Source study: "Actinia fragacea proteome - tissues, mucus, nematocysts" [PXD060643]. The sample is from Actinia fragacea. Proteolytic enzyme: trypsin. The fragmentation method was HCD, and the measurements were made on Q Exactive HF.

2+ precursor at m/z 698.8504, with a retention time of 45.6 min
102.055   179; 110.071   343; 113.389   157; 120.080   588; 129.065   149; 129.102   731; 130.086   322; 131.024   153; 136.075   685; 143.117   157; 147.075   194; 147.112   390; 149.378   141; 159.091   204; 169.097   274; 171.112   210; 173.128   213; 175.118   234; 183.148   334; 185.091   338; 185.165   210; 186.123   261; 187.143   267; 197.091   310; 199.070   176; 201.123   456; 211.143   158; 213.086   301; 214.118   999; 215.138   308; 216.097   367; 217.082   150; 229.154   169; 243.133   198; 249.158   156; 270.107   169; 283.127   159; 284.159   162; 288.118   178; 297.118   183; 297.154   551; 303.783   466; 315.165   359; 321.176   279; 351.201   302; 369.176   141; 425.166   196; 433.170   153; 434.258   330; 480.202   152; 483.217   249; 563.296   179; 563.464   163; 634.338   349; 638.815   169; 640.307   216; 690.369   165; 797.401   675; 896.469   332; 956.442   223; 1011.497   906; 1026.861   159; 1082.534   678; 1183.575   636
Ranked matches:
1. VNTADVYAELSSK [very strong]
Modifications: none
Molecular formula: C60H97N15O23
Intensity explained: 60%
Bond coverage: 10 of 12
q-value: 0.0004
Protein match: Thimet oligopeptidase-like (LOC116297513, A0A6P8HZ08)
Residues: 556-568
Observed mass: 1395.686 Da
Labelled peaks: b2 = 214.118, y9 = 1011.497, y1-H2O = 129.102, immonium Y = 136.075, y10 = 1082.534, y7 = 797.401, y11 = 1183.575, b3-H2O = 297.154, internal LS = 201.123, y1 = 147.112, internal NT = 216.097, b3 = 315.165, y6 = 634.338, y8 = 896.469, y4 = 434.258, y1-NH3 = 130.086, b2-NH3 = 197.091, internal EL-CO = 215.138, y3 = 321.176, a2 = 186.123, b5-H2O = 483.217, y12-H2O²⁺ = 640.307, internal LS-CO = 173.128, internal EL = 243.133, immonium E = 102.055, y5 = 563.296, internal TAD = 288.118, internal TAD-H2O = 270.107, b4-NH3 = 369.176